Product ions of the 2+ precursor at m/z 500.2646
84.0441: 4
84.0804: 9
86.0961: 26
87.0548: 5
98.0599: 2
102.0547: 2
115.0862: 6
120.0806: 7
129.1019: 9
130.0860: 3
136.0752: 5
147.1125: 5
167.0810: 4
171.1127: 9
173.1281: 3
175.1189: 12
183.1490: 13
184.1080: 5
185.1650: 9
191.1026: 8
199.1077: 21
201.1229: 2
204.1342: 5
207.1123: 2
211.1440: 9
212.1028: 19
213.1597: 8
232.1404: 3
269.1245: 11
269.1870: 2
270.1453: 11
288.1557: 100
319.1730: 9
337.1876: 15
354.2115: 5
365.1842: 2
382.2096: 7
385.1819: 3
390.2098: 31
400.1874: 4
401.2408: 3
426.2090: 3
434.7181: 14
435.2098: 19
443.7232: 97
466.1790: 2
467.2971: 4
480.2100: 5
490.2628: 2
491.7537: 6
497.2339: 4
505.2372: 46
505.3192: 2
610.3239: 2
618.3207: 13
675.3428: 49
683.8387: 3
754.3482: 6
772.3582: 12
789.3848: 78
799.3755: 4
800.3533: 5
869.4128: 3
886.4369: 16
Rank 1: LPNGLDASGR
Estimated probability: 99%
Monoisotopic mass: 998.5145 Da
Bond coverage: 9 of 9
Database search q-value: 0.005
Organism: Pisum sativum
Neutral mass: 998.515 Da
Termini: one end was not made by the enzyme
Residues whose order the peaks leave open: none
Marked peaks:
175.1189	y1
232.1404	y2
319.1730	y3
390.2098	y4
505.2372	y5
618.3207	y6
675.3428	y7
789.3848	y8
886.4369	y9
443.7232	y9++
211.1440	b2
382.2096	b4
610.3239	b6
772.3582	y8-NH3
869.4128	y9-NH3
434.7181	y9-H2O++
435.2098	y9-NH3++
365.1842	b4-NH3
183.1490	a2
354.2115	a4
491.7537	prec-NH3++
171.1127	int. GL
184.1080	int. PN-CO
212.1028	int. PN
269.1245	int. PNG
497.2339	int. PNGLD
86.0961	imm L/I
87.0548	imm N

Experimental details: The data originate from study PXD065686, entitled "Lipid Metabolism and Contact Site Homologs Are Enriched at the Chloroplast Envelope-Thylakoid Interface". Source species: Lathyrus oleraceus. Sample details: material: chloroplast membrane fraction; extract: sucrose gradient membrane fraction, in-gel tryptic digest. Enzyme: trypsin. For these measurements the instrument was Orbitrap Eclipse.